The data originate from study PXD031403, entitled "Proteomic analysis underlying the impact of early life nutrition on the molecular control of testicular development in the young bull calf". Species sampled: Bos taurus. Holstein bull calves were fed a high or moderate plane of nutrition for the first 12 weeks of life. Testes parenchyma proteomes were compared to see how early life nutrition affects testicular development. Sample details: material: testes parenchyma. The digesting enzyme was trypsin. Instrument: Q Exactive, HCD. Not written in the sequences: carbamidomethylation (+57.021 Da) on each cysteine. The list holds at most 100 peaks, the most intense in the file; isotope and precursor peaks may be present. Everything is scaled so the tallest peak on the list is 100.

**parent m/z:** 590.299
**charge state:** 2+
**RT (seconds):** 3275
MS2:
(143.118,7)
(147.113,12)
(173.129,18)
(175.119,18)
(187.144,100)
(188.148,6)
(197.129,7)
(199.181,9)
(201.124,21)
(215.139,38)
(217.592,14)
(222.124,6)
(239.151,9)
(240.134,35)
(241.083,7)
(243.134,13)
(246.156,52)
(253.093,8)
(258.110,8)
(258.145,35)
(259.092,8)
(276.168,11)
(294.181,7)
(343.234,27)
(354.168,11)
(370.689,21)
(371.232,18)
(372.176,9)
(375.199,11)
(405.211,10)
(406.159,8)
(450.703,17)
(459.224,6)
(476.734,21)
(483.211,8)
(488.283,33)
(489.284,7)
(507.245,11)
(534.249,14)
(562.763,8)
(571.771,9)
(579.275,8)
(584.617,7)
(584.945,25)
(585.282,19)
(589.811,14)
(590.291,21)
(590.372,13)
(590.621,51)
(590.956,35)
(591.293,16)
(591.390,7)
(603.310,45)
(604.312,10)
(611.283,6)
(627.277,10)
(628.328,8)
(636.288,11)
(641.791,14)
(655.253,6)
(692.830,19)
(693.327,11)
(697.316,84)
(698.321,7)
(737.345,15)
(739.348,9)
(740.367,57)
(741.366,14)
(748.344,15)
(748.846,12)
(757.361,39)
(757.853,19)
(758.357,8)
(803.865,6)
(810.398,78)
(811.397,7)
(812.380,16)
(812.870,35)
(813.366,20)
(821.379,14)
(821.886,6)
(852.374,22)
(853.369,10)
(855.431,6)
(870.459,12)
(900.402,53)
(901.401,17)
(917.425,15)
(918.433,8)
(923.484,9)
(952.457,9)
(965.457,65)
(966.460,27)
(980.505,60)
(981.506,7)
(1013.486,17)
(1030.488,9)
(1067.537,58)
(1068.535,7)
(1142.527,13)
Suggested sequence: TILDANEEFK (0.99)
Modified residues: none; Share of listed intensity explained: 16%; Backbone bonds with an ion: 6 of 9; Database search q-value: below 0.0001; Source protein: BCL2 interacting protein 1 (BNIP1, A0ABI0NZA1); Position in protein: 169-178; Taxon: Bos taurus
Peak annotations:
147.113: y1
187.144: a2
188.148: a2 iso1
197.129: b2-H2O
215.139: b2
294.181: y2
405.211: y3-H2O
628.328: b6
737.345: y6
852.374: y7
965.457: y8
966.460: y8 iso1
Probable co-eluting peptide: KQELEEICHDLEAR (3+), giving y1 175.119, y2 246.156, y3 375.199, y4 488.283, y5 603.310, y6 740.367, b7 870.459, y7 900.402, y8 1013.486, b8 1030.488, y9 1142.527